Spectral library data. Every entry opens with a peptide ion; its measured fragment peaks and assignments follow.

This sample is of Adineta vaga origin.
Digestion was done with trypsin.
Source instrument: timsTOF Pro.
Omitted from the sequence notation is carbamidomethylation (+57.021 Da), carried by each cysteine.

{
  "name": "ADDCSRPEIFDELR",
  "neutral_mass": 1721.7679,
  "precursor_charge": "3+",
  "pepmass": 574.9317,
  "peak_mz": [275.176, 284.087, 288.205, 327.134, 340.175, 363.095, 378.181, 388.252, 405.105, 417.245, 426.198, 449.770, 461.258, 515.265, 519.198, 519.235, 531.643, 532.270, 537.209, 551.255, 551.985, 554.946, 556.319, 576.968, 602.280, 613.239, 616.254, 620.825, 621.330, 628.317, 631.333, 651.386, 679.339, 682.325, 705.266, 707.850, 711.345, 711.848, 713.316, 718.845, 750.850, 751.363, 759.384, 759.854, 760.852, 761.342, 768.862, 770.855, 792.426, 801.367, 811.887, 812.415, 813.892, 817.372, 817.874, 826.370, 826.394, 826.850, 831.366, 895.346, 921.435, 931.358, 1018.515, 1250.519],
  "I": [33, 41, 89, 37, 37, 34, 45, 34, 38, 184, 33, 37, 35, 36, 75, 39, 39, 296, 62, 36, 39, 41, 37, 62, 36, 53, 40, 49, 99, 40, 444, 33, 622, 35, 131, 37, 369, 547, 36, 56, 58, 35, 35, 63, 143, 60, 1000, 96, 112, 46, 34, 103, 37, 38, 60, 641, 62, 44, 107, 35, 40, 92, 133, 54],
  "ion": ["", "b3-H2O", "y2", "", "y5²⁺", "int DCS", "", "", "", "y3", "", "", "", "", "int DCSR", "", "", "y4", "", "y13³⁺", "", "", "", "", "int PEIFD", "", "", "", "", "", "y10²⁺", "", "y5", "", "b6", "", "y11²⁺", "y11²⁺ isotope", "", "", "", "", "", "y12-H2O²⁺", "", "", "y12²⁺", "", "y6", "", "", "", "", "y13-H2O²⁺", "y13-NH3²⁺", "y13²⁺", "", "", "", "", "", "b8", "y8", ""]
}
How sure: almost certain

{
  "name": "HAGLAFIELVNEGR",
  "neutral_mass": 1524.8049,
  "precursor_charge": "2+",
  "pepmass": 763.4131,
  "peak_mz": [209.108, 232.141, 249.122, 266.127, 312.174, 316.149, 338.185, 351.214, 353.220, 357.225, 363.182, 379.209, 390.207, 422.249, 432.236, 432.262, 440.192, 450.248, 467.226, 475.226, 538.790, 550.297, 569.318, 570.320, 574.294, 574.326, 584.280, 592.755, 597.317, 619.839, 632.346, 682.411, 687.377, 689.840, 694.883, 702.384, 710.399, 745.394, 746.391, 748.379, 750.989, 754.406, 754.867, 756.879, 816.421, 839.437, 839.454, 861.458, 897.519, 929.504, 952.524, 1018.037, 1047.527, 1051.590, 1057.587, 1076.576, 1147.608, 1148.583, 1261.710, 1300.692, 1317.719, 1388.748, 1389.777, 1390.754],
  "I": [102, 68, 60, 63, 57, 61, 50, 442, 49, 49, 89, 813, 73, 84, 50, 54, 52, 712, 88, 291, 74, 65, 91, 109, 402, 75, 73, 51, 376, 57, 61, 113, 343, 51, 53, 63, 618, 52, 67, 51, 62, 814, 51, 84, 1000, 120, 83, 52, 70, 653, 106, 63, 56, 122, 75, 619, 559, 51, 66, 50, 681, 311, 87, 82],
  "ion": ["", "y2", "", "b3", "", "", "", "a4", "", "", "", "b4", "", "a5", "b5-H2O", "", "", "b5", "", "y4", "y9²⁺", "", "a6", "", "y5", "", "", "", "b6", "", "", "", "y6", "", "y13²⁺", "", "b7", "", "", "", "", "prec-H2O²⁺", "", "", "y7", "b8", "", "", "", "y8", "b9", "", "", "b10", "", "y9", "y10", "", "", "y12-NH3", "y12", "y13", "", ""]
}
How sure: almost certain

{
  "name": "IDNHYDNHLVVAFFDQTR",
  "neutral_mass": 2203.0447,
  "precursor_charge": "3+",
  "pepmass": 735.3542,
  "peak_mz": [224.102, 367.137, 404.230, 414.240, 491.214, 492.717, 496.205, 505.210, 512.265, 519.257, 530.265, 532.771, 536.275, 539.242, 547.758, 553.231, 553.250, 561.751, 562.237, 590.286, 597.284, 598.336, 611.284, 611.791, 612.769, 616.361, 628.276, 644.282, 647.330, 659.320, 659.638, 660.820, 661.331, 666.324, 668.317, 696.344, 696.857, 697.337, 698.693, 700.267, 706.618, 707.859, 709.971, 729.689, 737.615, 738.408, 758.312, 769.876, 781.314, 813.391, 831.324, 872.358, 879.935, 884.428, 916.115, 931.971, 933.896, 961.960, 983.463, 983.499, 993.549, 1009.508, 1082.567, 1083.593],
  "I": [83, 95, 136, 95, 428, 173, 89, 906, 98, 157, 136, 127, 86, 144, 269, 103, 140, 1000, 88, 103, 118, 123, 838, 844, 127, 85, 98, 87, 166, 286, 133, 950, 290, 621, 156, 498, 84, 271, 99, 98, 84, 93, 91, 306, 86, 117, 118, 136, 106, 654, 86, 210, 84, 805, 86, 129, 87, 93, 162, 845, 88, 89, 504, 102],
  "ion": ["", "int DNH", "y3", "", "", "", "b8-H2O²⁺", "b8²⁺", "", "y4", "", "", "", "", "", "b9-NH3²⁺", "", "b9²⁺", "", "", "", "y10²⁺", "b10²⁺", "b10²⁺ isotope", "", "", "", "", "", "y16³⁺", "", "b11²⁺", "", "y5", "", "b12²⁺", "", "", "", "", "", "", "", "prec-NH3³⁺", "", "", "b6", "b13²⁺", "", "y6", "", "b7", "", "y7", "", "", "", "", "", "y8", "", "", "y9", ""]
}
How sure: almost certain

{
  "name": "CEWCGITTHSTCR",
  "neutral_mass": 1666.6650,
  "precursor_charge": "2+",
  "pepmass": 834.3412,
  "peak_mz": [203.106, 262.085, 290.081, 404.193, 414.107, 432.196, 436.207, 476.162, 493.190, 511.744, 513.259, 516.752, 523.229, 525.244, 541.249, 579.248, 596.763, 605.314, 606.250, 609.198, 622.824, 624.269, 636.189, 655.654, 660.285, 673.779, 681.298, 689.807, 691.299, 693.215, 694.320, 695.212, 754.326, 760.888, 761.333, 763.312, 772.397, 778.304, 789.344, 806.293, 812.833, 815.336, 816.336, 824.451, 825.327, 825.835, 825.944, 826.333, 826.377, 836.359, 836.468, 850.861, 862.384, 864.375, 907.338, 956.482, 975.469, 976.472, 990.389, 1032.483, 1145.437, 1192.523, 1194.514, 1378.598],
  "I": [57, 96, 204, 69, 45, 73, 72, 205, 58, 46, 46, 49, 233, 49, 54, 46, 53, 59, 45, 63, 50, 52, 221, 58, 289, 62, 99, 551, 73, 128, 50, 66, 103, 57, 290, 45, 46, 129, 77, 135, 59, 60, 124, 103, 87, 224, 105, 352, 69, 640, 85, 50, 1000, 54, 77, 85, 107, 110, 51, 507, 61, 399, 80, 60],
  "ion": ["", "a2", "b2", "", "", "", "", "b3", "", "", "", "y9²⁺", "y4", "", "", "", "y10²⁺", "", "", "", "", "", "b4", "", "y5", "", "y11-NH3²⁺", "y11²⁺", "", "b5", "", "", "y12²⁺", "", "y6", "", "", "a6", "", "b6", "", "", "", "", "prec-H2O²⁺", "prec-NH3²⁺", "", "prec-NH3²⁺ isotope", "", "", "", "", "y7", "", "b7", "", "y8", "y8 isotope", "b8-H2O", "y9", "b9", "y10", "", "y11"]
}
How sure: almost certain

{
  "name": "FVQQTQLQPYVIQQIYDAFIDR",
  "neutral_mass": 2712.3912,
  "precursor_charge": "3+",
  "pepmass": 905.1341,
  "peak_mz": [325.185, 358.172, 360.192, 364.194, 370.208, 403.231, 451.193, 535.784, 550.301, 561.781, 592.342, 601.339, 602.337, 603.830, 604.310, 617.319, 621.336, 625.794, 625.817, 626.808, 635.326, 653.855, 666.848, 680.305, 682.844, 691.362, 714.356, 714.422, 723.390, 727.372, 729.398, 732.367, 736.363, 764.391, 776.743, 827.444, 843.394, 845.450, 851.458, 851.943, 858.383, 862.479, 870.961, 871.453, 871.482, 899.424, 901.713, 902.710, 907.494, 907.999, 934.978, 935.480, 955.493, 956.497, 973.508, 1012.508, 1039.499, 1140.566, 1209.575, 1234.636, 1268.630, 1332.696, 1333.695, 1381.719],
  "I": [67, 94, 116, 68, 92, 200, 73, 78, 158, 70, 71, 119, 138, 79, 83, 246, 243, 70, 146, 96, 147, 66, 363, 76, 74, 138, 85, 75, 92, 82, 228, 181, 297, 70, 71, 95, 68, 380, 89, 106, 72, 115, 228, 450, 99, 770, 88, 93, 67, 224, 78, 136, 69, 114, 1000, 297, 67, 301, 103, 67, 109, 144, 165, 87],
  "ion": ["", "b3-NH3", "int PYV", "", "int QLQ", "y3", "", "", "y4", "y9-H2O²⁺", "", "int PYVIQ", "", "", "b5", "", "y5", "", "y10-H2O²⁺", "", "", "", "", "", "y11-NH3²⁺", "y11²⁺", "b6-H2O", "", "", "", "int PYVIQQ", "b6", "y6", "", "", "b7-H2O", "", "b7", "", "", "", "", "y14²⁺", "", "", "y7", "", "", "", "", "y15²⁺", "y15²⁺ isotope", "b8-H2O", "b8-NH3", "b8", "y8", "", "y9", "", "", "y10", "b11", "b11 isotope", "y11"]
}
How sure: almost certain